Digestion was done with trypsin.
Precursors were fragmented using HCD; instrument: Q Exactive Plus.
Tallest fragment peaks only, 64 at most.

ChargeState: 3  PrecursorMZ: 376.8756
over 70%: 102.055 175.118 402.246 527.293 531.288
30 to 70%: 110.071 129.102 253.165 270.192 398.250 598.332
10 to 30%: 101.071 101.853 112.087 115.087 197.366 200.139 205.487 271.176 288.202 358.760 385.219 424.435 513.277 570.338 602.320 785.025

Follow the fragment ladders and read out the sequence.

The precursor's neutral mass is 1127.605 Da, given m/z 376.8756 and charge 3+.

y series, read from the C-terminus, beginning at water plus a proton (19.018):
y1 175.118: +156.100 = R
y2 288.202: +113.084 = L/I
y3 402.246: +114.044 = N
y4 531.288: +129.042 = E
y5 602.320: +71.032 = A
Gap from the last y ion to MH+: 526.29 = an open gap

b ladder (N-terminus first), start = proton (1.007):
b2 270.192: +269.185 = tentatively L/I + R, order unknown
b3 398.250: +128.058 = Q
b4 527.293: +129.043 = E
b5 598.332: +71.039 = A

Sequence with mass gaps: [gap 269.185]QEAENLR. L stands for leucine or isoleucine, which have the same mass.

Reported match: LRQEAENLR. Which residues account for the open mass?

The gap of 269.185 is LR, calculated 269.185.
Whole peptide: calculated 1127.605 Da, measured 1127.605.

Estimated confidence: 0.99
Ion assignments:
  402.246 y3
  531.288 y4
  175.118 y1
  527.293 b4
  102.055 imm(E)
  270.192 b2
  398.250 b3
  253.165 b2-NH3
  598.332 b5
  288.202 y2
  513.277 y4-H2O
  570.338 a5
  101.071 imm(Q)
  602.320 y5
  385.219 y3-NH3
  112.087 imm(R-NH3)
  271.176 y2-NH3